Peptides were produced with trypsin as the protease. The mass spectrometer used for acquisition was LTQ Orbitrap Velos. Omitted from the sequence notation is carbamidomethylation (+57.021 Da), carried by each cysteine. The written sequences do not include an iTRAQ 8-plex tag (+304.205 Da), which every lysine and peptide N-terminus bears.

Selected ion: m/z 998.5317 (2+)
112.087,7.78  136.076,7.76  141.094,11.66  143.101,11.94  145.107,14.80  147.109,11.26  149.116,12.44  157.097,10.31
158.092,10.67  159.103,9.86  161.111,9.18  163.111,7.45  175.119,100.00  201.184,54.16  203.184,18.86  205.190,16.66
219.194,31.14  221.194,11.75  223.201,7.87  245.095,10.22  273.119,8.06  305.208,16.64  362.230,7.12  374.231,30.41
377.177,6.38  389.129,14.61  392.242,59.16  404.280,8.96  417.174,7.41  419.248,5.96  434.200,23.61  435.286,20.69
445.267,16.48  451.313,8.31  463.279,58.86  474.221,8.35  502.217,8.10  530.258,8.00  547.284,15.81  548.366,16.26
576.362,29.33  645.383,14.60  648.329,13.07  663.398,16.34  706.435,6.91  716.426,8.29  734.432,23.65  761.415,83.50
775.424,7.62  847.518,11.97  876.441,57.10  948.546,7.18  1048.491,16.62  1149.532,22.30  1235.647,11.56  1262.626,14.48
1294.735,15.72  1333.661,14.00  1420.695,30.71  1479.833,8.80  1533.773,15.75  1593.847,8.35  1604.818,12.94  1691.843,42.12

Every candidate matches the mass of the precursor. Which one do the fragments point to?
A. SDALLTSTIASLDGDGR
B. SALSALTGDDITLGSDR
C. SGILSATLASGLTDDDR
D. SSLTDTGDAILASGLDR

Which one? B, SALSALTGDDITLGSDR.

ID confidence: 0.99
Marked peaks: 112.087 (imm(R-NH3)) | 158.092 (y1-NH3) | 175.119 (y1) | 273.119 (y2-NH3) | 377.177 (y3) | 389.129 (internal TGDD) | 392.242 (b1) | 417.174 (y4-NH3) | 434.200 (y4) | 435.286 (a2) | 445.267 (b2-H2O) | 463.279 (b2) | 530.258 (y5-NH3) | 547.284 (y5) | 548.366 (a3) | 576.362 (b3) | 645.383 (b4-H2O) | 648.329 (y6) | 663.398 (b4) | 706.435 (a5) | 716.426 (b5-H2O) | 734.432 (b5) | 761.415 (y7) | 847.518 (b6) | 876.441 (y8) | 1048.491 (y10) | 1149.532 (y11) | 1235.647 (b10) | 1262.626 (y12) | 1333.661 (y13) | 1420.695 (y14) | 1533.773 (y15) | 1604.818 (y16)